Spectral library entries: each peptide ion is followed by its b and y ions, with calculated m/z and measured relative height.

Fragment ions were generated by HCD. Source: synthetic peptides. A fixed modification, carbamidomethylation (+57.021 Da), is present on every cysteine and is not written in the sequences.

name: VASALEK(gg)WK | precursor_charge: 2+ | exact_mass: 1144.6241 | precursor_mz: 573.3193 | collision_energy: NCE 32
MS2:
* 147.113|15 "y1"
* 171.113|51 "b2"
* 258.145|17 "b3"
* 329.182|5 "b4"
* 333.192|19 "y2"
* 409.232|12 "y5^2"
* 442.266|2 "b5"
* 444.751|2 "y6^2"
* 488.267|9 "y7^2"
* 523.785|4 "y8^2"
* 575.330|35 "y3"
* 704.373|53 "y4"
* 817.457|56 "y5"
* 888.494|33 "y6"
* 975.526|100 "y7"
* 1046.563|36 "y8"
END

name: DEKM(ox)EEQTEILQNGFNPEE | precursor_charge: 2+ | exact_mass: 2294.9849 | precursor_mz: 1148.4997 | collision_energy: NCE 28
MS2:
* 277.103|4 "y2"
* 373.172|2 "b3"
* 374.156|100 "y3"
* 488.199|22 "y4"
* 520.207|1 "b4"
* 649.250|4 "b5"
* 778.292|5 "b6"
* 806.332|7 "y7"
* 831.370|2 "b14^2"
* 906.351|5 "b7"
* 934.390|8 "y8"
* 1007.399|3 "b8"
* 1010.452|2 "b17^2"
* 1047.474|10 "y9"
* 1136.441|6 "b9"
* 1160.558|2 "y10"
* 1249.525|10 "b10"
* 1362.609|4 "b11"
END

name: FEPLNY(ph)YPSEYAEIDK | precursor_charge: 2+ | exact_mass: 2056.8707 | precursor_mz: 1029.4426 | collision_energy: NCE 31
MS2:
* 147.113|8 "y1"
* 262.140|17 "y2"
* 277.118|16 "b2"
* 374.171|4 "b3"
* 375.224|11 "y3"
* 487.255|3 "b4"
* 504.266|13 "y4"
* 575.304|11 "y5"
* 738.367|18 "y6"
* 786.319|5 "y12^2"
* 844.328|4 "b6"
* 867.409|8 "y7"
* 891.387|91 "y14^2"
* 954.441|9 "y8"
* 1007.391|4 "b7"
* 1051.494|100 "y9"
* 1214.558|49 "y10"
* 1457.587|18 "y11"
* 1554.619|3 "b12"
* 1571.630|24 "y12"
* 1684.714|3 "y13"
END

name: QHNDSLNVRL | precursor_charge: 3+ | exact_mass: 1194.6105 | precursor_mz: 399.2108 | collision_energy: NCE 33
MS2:
* 132.102|3 "y1"
* 266.125|9 "b2"
* 288.203|11 "y2"
* 291.617|1 "b5^2"
* 380.168|4 "b3"
* 387.271|24 "y3"
* 495.195|5 "b4"
* 501.314|100 "y4"
* 582.227|14 "b5"
* 614.398|12 "y5"
* 695.311|2 "b6"
END

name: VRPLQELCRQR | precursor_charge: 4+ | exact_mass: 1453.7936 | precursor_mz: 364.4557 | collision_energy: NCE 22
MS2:
* 175.119|4 "y1"
* 230.143|1 "y3^2"
* 233.660|1 "b4^2"
* 256.177|10 "b2"
* 297.690|10 "b5^2"
* 303.178|1 "y2"
* 310.158|6 "y4^2"
* 353.230|3 "b3"
* 362.211|2 "b6^2"
* 366.700|23 "y5^2"
* 400.549|12 "y9^3"
* 431.222|100 "y6^2"
* 452.582|27 "y10^3"
* 466.314|23 "b4"
* 495.251|38 "y7^2"
* 551.793|4 "y8^2"
* 594.372|5 "b5"
* 600.319|2 "y9^2"
END

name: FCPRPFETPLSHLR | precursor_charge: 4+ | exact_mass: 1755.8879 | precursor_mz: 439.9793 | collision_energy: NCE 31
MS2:
* 175.119|19 "y1"
* 213.135|8 "y3^2"
* 256.651|11 "y4^2"
* 288.203|14 "y2"
* 308.106|22 "b2"
* 313.193|2 "y5^2"
* 361.719|62 "y6^2"
* 412.243|12 "y7^2"
* 425.262|23 "y3"
* 467.716|3 "b7^2"
* 483.937|32 "y12^3"
* 512.294|100 "y4"
* 518.239|3 "b8^2"
* 537.280|3 "y13^3"
* 598.825|2 "y10^2"
* 625.378|45 "y5"
* 658.313|3 "b5"
* 676.875|1 "y11^2"
* 722.431|79 "y6"
* 725.402|2 "y12^2"
* 823.478|5 "y7"
* 934.424|1 "b7"
* 1035.472|2 "b8"
END

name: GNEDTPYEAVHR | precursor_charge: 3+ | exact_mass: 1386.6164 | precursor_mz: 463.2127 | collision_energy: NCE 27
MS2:
* 156.593|1 "y2^2"
* 172.072|20 "b2"
* 175.119|7 "y1"
* 206.127|1 "y3^2"
* 241.645|3 "y4^2"
* 301.114|3 "b3"
* 306.167|1 "y5^2"
* 312.178|10 "y2"
* 387.698|6 "y6^2"
* 411.246|9 "y3"
* 436.225|100 "y7^2"
* 482.283|20 "y4"
* 486.749|40 "y8^2"
* 517.189|1 "b5"
* 544.262|12 "y9^2"
* 608.783|12 "y10^2"
* 611.326|22 "y5"
* 774.389|14 "y6"
* 871.442|17 "y7"
END

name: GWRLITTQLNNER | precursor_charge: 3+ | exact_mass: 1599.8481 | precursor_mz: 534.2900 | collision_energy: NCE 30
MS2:
* 175.119|9 "y1"
* 244.108|4 "b2"
* 266.627|2 "y4^2"
* 304.162|6 "y2"
* 313.692|2 "b5^2"
* 323.169|6 "y5^2"
* 364.216|6 "b6^2"
* 387.199|3 "y6^2"
* 400.209|11 "b3"
* 414.740|5 "b7^2"
* 418.204|21 "y3"
* 437.723|3 "y7^2"
* 478.769|4 "b8^2"
* 513.293|15 "b4"
* 532.247|100 "y4"
* 535.311|2 "b9^2"
* 626.377|35 "b5"
* 645.331|93 "y5"
* 679.381|6 "y11^2"
* 727.425|24 "b6"
* 773.390|31 "y6"
* 828.473|14 "b7"
* 874.438|10 "y7"
* 956.531|22 "b8"
* 975.485|6 "y8"
* 1069.615|2 "b9"
END

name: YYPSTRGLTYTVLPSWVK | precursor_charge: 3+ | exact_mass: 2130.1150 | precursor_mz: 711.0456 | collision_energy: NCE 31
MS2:
* 147.113|10 "y1"
* 246.181|7 "y2"
* 308.676|2 "y5^2"
* 327.134|11 "b2"
* 365.218|3 "y6^2"
* 432.261|4 "y3"
* 519.293|3 "y4"
* 616.345|46 "y5"
* 701.854|3 "b12^2"
* 729.429|16 "y6"
* 810.959|2 "y14^2"
* 828.498|8 "y7"
* 854.475|6 "y15^2"
* 903.001|100 "y16^2"
* 929.545|6 "y8"
* 938.473|1 "b8"
* 984.533|3 "y17^2"
* 1092.609|4 "y9"
END

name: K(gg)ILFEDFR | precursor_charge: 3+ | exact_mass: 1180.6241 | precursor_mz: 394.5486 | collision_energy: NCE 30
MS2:
* 175.119|18 "y1"
* 219.111|1 "y3^2"
* 322.187|100 "y2"
* 356.229|20 "b2"
* 357.166|2 "y5^2"
* 437.214|27 "y3"
* 469.313|19 "b3"
* 566.257|38 "y4"
* 616.382|3 "b4"
* 713.325|61 "y5"
* 826.409|9 "y6"
END

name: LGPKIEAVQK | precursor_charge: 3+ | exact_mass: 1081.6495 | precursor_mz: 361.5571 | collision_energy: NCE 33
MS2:
* 147.113|100 "y1"
* 171.113|56 "b2"
* 275.171|69 "y2"
* 374.240|41 "y3"
* 396.261|60 "b4"
* 408.253|15 "y7^2"
* 445.277|59 "y4"
* 456.779|29 "y8^2"
* 485.290|44 "y9^2"
* 509.345|7 "b5"
* 574.320|69 "y5"
* 638.387|22 "b6"
* 687.404|93 "y6"
* 709.424|11 "b7"
* 815.499|51 "y7"
END

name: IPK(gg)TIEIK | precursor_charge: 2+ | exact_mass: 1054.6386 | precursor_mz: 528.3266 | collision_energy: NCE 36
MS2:
* 147.113|67 "y1"
* 211.144|5 "b2"
* 260.197|58 "y2"
* 389.239|6 "y3"
* 423.258|7 "y6^2"
* 453.282|9 "b3"
* 471.785|100 "y7^2"
* 502.324|5 "y4"
* 554.330|18 "b4"
* 603.371|18 "y5"
* 796.456|38 "b6"
* 845.509|21 "y6"
* 942.562|41 "y7"
END